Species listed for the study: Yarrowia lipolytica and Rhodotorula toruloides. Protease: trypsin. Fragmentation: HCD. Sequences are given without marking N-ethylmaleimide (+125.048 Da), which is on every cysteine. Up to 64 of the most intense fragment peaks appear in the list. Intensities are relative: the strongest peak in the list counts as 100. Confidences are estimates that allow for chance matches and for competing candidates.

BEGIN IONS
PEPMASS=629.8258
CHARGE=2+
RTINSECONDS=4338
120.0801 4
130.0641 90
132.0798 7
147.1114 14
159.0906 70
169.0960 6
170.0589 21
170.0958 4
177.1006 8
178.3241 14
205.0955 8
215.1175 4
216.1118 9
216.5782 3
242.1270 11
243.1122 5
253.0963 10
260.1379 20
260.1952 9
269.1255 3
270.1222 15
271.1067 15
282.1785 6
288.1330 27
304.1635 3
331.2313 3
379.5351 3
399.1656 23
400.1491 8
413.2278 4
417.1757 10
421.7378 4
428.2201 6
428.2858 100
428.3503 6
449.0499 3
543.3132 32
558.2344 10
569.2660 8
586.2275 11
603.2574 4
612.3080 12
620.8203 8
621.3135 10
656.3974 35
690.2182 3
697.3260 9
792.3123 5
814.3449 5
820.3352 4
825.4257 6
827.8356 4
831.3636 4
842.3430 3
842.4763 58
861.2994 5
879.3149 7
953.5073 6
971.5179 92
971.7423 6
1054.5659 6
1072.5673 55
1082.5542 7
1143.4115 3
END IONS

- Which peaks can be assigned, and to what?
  [(147.11, "y1"), (159.09, "Imm-W"), (169.10, "PA internal"), (260.14, "a2"), (260.20, "y2"), (270.12, "b2-H2O"), (282.18, "PAI internal"), (288.13, "b2"), (331.23, "y3"), (399.17, "b3-H2O"), (413.23, "y7-NH3++"), (417.18, "b3"), (421.74, "y7++"), (428.29, "y4"), (543.31, "y5"), (603.26, "b4"), (620.82, "precursor-H2O++"), (621.31, "precursor-NH3++"), (656.40, "y6"), (831.36, "b6"), (842.48, "y7"), (953.51, "y8-H2O"), (971.52, "y8"), (1054.57, "y9-H2O"), (1072.57, "y9")]

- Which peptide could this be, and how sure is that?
    WTEWLDPAIK, 0.99